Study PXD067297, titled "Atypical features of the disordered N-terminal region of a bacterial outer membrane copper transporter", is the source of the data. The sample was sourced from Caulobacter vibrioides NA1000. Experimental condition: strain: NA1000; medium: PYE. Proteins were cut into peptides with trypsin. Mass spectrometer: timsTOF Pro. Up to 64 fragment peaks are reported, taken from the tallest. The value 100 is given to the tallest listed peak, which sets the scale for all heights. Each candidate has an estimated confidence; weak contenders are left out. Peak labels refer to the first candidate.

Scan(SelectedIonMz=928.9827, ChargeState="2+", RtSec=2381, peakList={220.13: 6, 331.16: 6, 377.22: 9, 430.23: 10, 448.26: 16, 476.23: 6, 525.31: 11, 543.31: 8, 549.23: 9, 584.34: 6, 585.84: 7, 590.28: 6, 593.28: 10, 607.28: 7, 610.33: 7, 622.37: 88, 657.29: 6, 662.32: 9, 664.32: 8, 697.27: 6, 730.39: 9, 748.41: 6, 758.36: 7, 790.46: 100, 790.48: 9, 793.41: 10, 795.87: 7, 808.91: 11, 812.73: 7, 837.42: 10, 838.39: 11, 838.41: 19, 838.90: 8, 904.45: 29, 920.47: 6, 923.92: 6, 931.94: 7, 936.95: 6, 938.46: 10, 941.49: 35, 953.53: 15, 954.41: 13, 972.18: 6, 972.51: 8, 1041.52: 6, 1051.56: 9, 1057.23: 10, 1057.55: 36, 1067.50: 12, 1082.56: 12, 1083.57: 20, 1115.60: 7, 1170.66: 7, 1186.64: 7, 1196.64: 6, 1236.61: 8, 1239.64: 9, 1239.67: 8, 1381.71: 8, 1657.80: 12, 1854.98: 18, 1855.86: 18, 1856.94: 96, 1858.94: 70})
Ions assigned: 525.31 = y5, 622.37 = y6 +P, 790.46 = y8 +PA, 953.53 = y9 +Y, 1082.56 = y10 +E, 1381.71 = y13 +GEI, 662.32 = b7, 904.45 = b9 +IE, 1067.50 = b10 +Y, 920.47 = p-NH3²⁺, 1856.94 = p, 448.26 = PPPVG internal
Call: ALGYAGEIEYPAPPPVGR
Chance of being right: 90%
Modifications: none; Elemental formula: C86H129N21O25; Calculated mass: 1855.9468 Da; Precursor mass error: +2.2 ppm; Bonds covered: 7 of 17; Source protein: Outer membrane lipoprotein Blc (CCNA_03011, A0A0H3CC38); Residues: 152-169; Organism: Caulobacter vibrioides; Precursor neutral mass: 1855.951 Da